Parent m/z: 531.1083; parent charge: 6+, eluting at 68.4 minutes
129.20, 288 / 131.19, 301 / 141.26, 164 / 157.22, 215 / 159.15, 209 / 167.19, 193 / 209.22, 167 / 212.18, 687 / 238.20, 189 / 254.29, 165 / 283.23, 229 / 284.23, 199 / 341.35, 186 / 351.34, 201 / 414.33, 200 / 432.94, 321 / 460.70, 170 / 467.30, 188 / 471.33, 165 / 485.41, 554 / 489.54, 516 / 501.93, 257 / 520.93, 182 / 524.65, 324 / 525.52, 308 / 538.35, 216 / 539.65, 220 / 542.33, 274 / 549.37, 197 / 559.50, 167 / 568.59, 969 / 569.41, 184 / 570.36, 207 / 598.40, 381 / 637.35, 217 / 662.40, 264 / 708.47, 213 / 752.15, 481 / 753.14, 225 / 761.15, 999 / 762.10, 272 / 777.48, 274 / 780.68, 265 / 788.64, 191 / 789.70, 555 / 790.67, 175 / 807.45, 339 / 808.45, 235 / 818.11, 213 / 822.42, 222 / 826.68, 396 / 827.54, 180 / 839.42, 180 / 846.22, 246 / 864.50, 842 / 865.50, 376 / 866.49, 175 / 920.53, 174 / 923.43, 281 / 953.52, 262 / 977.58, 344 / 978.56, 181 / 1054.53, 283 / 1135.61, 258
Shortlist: {"KVADALTNAVAHVDDMPNALSALSDLH(+57.02)AHK": "40%", "KVADALTNAVAHVDDMPNALSALSDLHAH(+57.02)K": "25%", "KVADALTNAVAHVDDMPNALSALSDLHAHK(+57.02)": "5%"}
Same sequence; the site is what is uncertain.
Assignments (first sequence): y_1-H2O = 129.20, y_2 = 284.23, b_4 = 414.33, y_7(2+) = 432.94, b_5-H2O = 467.30, b_5 = 485.41, y_8(2+) = 489.54, y_4 = 549.37, y_10(2+) = 568.59, b_6 = 598.40, y_5 = 662.40, b_15-H2O(2+) = 752.15, b_15(2+) = 761.15, y_6 = 777.48, b_16(2+) = 826.68, y_7 = 864.50, y_7 isotope = 865.50, y_8 = 977.58, y_8 isotope = 978.56, b_11 = 1054.53, y_10 = 1135.61

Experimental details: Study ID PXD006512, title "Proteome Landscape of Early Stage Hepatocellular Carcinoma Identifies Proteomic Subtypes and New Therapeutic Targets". The sample comes from Homo sapiens. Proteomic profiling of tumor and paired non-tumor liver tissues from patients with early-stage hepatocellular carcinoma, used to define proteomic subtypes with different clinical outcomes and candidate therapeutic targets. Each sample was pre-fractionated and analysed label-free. Proteins were digested with trypsin. MS2 spectra: HCD, acquired on Orbitrap Fusion. Fragment tolerance: 0.5 m/z.